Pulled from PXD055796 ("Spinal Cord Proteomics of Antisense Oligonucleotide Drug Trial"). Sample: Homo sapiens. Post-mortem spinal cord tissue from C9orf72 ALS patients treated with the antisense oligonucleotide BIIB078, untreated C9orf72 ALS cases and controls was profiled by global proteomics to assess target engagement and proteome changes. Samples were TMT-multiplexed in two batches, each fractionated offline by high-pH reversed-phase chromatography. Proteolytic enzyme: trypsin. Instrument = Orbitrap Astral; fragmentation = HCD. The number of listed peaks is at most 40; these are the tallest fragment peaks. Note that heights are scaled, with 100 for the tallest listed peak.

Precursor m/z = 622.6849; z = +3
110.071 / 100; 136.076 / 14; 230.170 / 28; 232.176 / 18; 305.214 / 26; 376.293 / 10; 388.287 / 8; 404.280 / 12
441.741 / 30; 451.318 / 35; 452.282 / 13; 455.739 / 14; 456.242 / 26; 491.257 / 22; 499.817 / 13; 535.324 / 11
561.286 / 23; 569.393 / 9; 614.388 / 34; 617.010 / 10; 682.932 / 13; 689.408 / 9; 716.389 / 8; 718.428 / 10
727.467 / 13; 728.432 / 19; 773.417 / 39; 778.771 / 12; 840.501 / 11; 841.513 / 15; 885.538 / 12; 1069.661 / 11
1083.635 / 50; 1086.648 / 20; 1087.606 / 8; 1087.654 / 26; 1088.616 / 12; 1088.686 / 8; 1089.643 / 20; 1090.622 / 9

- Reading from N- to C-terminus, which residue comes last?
  Lysine (K)

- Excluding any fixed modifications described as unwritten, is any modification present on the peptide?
  Yes (a TMTpro tag on the N-terminus and a TMTpro tag on K11).

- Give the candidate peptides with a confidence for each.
  [TMTpro]-FTYGHAGTIYK[TMTpro]
ID confidence: 99%

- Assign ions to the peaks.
  immonium H 110.07 | b4 773.42 | y1 451.32 | y2 614.39 | cleaved tag 305.21 | b8-18^2 561.29 | b6^2 491.26 | b5^2 455.74 | immonium Y 136.08 | y3 727.47 | b1 452.28 | y5 885.54 | b2-18 535.32 | prec-17^3 617.01 | b3 716.39